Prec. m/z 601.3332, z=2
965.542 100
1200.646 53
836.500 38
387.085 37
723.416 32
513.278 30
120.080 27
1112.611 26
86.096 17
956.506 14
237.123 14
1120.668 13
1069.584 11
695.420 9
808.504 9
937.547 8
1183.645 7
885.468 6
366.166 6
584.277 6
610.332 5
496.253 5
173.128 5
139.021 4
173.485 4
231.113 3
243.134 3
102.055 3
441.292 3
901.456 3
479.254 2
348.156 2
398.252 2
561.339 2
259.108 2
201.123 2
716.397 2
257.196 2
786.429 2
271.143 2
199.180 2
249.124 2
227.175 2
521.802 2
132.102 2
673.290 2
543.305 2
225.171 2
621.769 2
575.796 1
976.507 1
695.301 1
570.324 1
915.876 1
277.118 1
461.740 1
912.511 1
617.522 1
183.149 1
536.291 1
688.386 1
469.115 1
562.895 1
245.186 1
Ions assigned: b8 (965.542), b7 (836.500), b6 (723.416), b4 (513.278), imm. F (120.080), b9 (1112.611), imm. L/I (86.096), y2 (237.123), a6 (695.420), a7 (808.504), a8 (937.547), y3 (366.166), b5 (610.332), b4-NH3 (496.253), internal-IE (243.134), imm. E (102.055), y4 (479.254), y3-H2O (348.156), b3 (398.252), internal-EF-H2O (259.108), internal-LI-CO (199.180), internal-EF-CO (249.124), internal-LI (227.175), internal-EF (277.118)
Best candidate: RIQDPLIEFA
Confidence: 99%
Formula: C55H88N14O16
Calculated mass: 1200.6503 Da
Mass error: +1.3 ppm
Protein: Transcription elongation factor SPT6 (SUPT6H, Q7KZ85)
Species: Homo sapiens
Observed mass: 1200.652 Da
Order not fixed by the main ion series: R1-Q3

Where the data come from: The sample under study is from Homo sapiens. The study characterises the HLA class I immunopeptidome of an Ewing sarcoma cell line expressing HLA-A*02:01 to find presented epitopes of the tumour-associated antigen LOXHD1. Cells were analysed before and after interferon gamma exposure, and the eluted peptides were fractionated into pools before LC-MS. Protease digestion: not performed. Instrument | Orbitrap Fusion.